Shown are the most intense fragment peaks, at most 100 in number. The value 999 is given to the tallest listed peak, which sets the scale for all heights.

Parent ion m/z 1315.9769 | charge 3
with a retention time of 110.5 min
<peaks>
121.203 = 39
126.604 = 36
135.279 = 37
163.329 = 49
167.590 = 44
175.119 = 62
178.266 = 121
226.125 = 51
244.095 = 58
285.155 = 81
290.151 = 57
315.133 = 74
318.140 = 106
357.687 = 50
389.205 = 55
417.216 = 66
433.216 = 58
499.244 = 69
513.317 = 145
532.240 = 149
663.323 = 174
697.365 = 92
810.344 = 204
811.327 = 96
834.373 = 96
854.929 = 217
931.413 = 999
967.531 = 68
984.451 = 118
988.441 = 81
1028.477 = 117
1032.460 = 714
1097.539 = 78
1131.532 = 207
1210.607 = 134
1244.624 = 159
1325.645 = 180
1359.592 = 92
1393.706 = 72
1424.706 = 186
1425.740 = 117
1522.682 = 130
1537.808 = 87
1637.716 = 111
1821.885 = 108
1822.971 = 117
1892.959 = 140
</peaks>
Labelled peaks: 175.119 -> y1; 244.095 -> b2; 285.155 -> internal LNG; 315.133 -> b3; 417.216 -> internal PGYV; 532.240 -> internal PGYVD; 663.323 -> b12++; 834.373 -> y7; 854.929 -> b16++; 931.413 -> y8; 984.451 -> b9; 1032.460 -> y9; 1097.539 -> b10; 1131.532 -> y10; 1210.607 -> b11; 1244.624 -> y11; 1325.645 -> b12; 1424.706 -> b13; 1522.682 -> y13; 1537.808 -> b14; 1637.716 -> y14; 1821.885 -> b34++; 1892.959 -> b18
Top candidate: DQALSNAHFLLDVLNGIAPGYVDYDLVTPGNTEEER, secure, 99%
Molecular formula: C174H265N45O60
Monoisotopic mass: 3944.9068 Da
Precursor error: +0.5 ppm
Explained intensity: 69%
Bonds covered: 19 of 35
Precursor neutral mass: 3944.909 Da
Stretches of unproven order: D1-Q2, L4-F9, N15-G16, I17-A18, P19-V22, Y24-D25, G30-E34

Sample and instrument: Sample conditions: organism: Saccharomyces cerevisiae. The peptides result from digestion with trypsin. Peptides were fragmented with HCD.